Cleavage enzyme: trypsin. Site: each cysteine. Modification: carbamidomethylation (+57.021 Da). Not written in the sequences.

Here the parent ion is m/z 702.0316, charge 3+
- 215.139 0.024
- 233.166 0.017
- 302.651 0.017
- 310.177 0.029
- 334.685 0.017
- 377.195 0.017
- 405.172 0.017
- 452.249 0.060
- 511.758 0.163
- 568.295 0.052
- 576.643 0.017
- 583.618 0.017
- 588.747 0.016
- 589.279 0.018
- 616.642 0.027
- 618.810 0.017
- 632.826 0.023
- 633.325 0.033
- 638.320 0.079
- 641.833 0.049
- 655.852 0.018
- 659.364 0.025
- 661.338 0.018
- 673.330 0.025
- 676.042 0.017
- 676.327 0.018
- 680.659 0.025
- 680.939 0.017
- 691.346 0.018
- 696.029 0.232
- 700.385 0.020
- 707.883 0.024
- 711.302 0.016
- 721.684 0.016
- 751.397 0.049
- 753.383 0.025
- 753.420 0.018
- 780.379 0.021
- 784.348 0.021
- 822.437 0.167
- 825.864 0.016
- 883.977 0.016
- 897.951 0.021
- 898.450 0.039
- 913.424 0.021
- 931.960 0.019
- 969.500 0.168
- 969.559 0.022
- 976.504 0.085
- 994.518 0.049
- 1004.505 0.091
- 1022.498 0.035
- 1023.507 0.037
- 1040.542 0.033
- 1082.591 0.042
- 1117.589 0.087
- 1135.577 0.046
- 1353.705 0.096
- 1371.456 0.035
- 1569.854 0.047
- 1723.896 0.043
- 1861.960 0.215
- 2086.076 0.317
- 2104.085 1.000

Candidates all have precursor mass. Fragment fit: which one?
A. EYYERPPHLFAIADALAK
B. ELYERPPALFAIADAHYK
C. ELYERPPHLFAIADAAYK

Candidate C: ELYERPPHLFAIADAAYK. The number of matched b and y ions is 0 for A, 5 for B and 18 for C.

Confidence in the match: 99%
Assigned peaks: 215.139 a2 | 310.177 y2 | 452.249 y4 | 511.758 b8^2 | 568.295 b9^2 | 632.826 b10-H2O^2 | 633.325 b10-NH3^2 | 638.320 y6 | 641.833 b10^2 | 673.330 b5-H2O | 691.346 b5 | 696.029 prec-H2O^3 | 751.397 y7 | 822.437 y8 | 897.951 b16^2 | 898.450 b16^2 isotope | 969.500 y9 | 1004.505 b8-H2O | 1022.498 b8 | 1023.507 b8 isotope | 1082.591 y10 | 1117.589 b9-H2O | 1135.577 b9 | 1353.705 b11 | 1569.854 y14 | 1723.896 b15 | 1861.960 y16 | 2104.085 prec